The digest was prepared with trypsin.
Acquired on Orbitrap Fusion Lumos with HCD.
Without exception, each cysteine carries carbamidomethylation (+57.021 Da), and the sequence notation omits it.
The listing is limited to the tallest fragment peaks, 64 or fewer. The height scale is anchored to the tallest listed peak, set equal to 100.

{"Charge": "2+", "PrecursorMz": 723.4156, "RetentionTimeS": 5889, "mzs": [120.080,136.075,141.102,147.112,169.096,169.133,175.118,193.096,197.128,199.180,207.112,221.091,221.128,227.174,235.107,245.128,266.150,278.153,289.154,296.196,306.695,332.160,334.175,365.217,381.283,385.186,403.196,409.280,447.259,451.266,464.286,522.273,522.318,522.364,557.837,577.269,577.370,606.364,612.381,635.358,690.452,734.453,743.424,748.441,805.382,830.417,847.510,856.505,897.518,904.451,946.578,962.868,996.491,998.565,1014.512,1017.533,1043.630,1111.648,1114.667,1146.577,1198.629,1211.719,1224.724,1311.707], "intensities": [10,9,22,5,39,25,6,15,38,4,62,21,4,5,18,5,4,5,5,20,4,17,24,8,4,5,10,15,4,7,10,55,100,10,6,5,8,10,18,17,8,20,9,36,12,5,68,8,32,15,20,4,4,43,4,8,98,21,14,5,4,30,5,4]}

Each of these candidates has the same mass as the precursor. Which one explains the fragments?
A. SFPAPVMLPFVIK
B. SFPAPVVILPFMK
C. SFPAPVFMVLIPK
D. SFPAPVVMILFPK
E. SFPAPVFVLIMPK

Answer: B
Ion matches (b and y): 12 for A, 16 for B, 12 for C, 13 for D and 12 for E.

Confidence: almost certain, 99%
Peak labels: 120.08 Imm-F | 141.10 internal-PA-CO | 147.11 y1 | 169.10 internal-PA | 169.13 internal-PV-CO | 197.13 internal-PV | 199.18 internal-IL-CO | 207.11 a2 | 227.17 internal-IL | 235.11 b2 | 245.13 internal-FP | 266.15 internal-PAP | 278.15 y2 | 296.20 internal-PVV | 332.16 b3 | 365.22 internal-PAPV | 385.19 b4-H2O | 403.20 b4 | 409.28 internal-PVVI | 464.29 internal-PAPVV | 522.27 y4 | 522.32 y9^2 | 522.36 internal-PVVIL | 557.84 y10^2 | 577.37 internal-PAPVVI | 606.36 y11^2 | 635.36 y5 | 748.44 y6 | 847.51 y7 | 946.58 y8 | 1043.63 y9 | 1114.67 y10 | 1211.72 y11